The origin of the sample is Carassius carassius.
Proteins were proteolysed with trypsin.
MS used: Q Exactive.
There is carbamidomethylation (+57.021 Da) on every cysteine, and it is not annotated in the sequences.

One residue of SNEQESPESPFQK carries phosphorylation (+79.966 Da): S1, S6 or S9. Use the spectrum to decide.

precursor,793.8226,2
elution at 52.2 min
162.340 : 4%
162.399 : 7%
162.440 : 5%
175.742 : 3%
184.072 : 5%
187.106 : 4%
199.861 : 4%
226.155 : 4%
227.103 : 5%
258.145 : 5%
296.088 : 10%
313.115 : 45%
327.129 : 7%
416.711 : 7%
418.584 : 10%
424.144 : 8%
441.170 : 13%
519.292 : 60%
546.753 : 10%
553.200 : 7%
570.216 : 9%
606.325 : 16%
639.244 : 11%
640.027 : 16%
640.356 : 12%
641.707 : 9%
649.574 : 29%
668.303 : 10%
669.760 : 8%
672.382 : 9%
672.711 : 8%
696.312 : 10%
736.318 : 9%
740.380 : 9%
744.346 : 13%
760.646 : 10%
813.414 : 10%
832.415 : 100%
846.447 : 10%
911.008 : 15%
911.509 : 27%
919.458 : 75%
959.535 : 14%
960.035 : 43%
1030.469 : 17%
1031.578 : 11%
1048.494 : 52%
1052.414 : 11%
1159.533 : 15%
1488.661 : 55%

The position is S1, as in S(ph)NEQESPESPFQK. The assignment to S1 agrees with y8 at 919.458 and y9 at 1048.494, while the assignment to S6 does not. The evidence from y7 at 832.415, y8 at 919.458 and y9 at 1048.494 fits S1 and not S9.

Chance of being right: 0.99
Fragment ions:
* 519.292 = y4
* 606.325 = y5
* 832.415 = y7
* 416.711 = y7++
* 919.458 = y8
* 1048.494 = y9
* 258.145 = y2-NH3
* 1030.469 = y9-H2O
* 1159.533 = y10-NH3
* 184.072 = b2-H3PO4
* 313.115 = b3-H3PO4
* 441.170 = b4-H3PO4
* 570.216 = b5-H3PO4
* 227.103 = internal-PE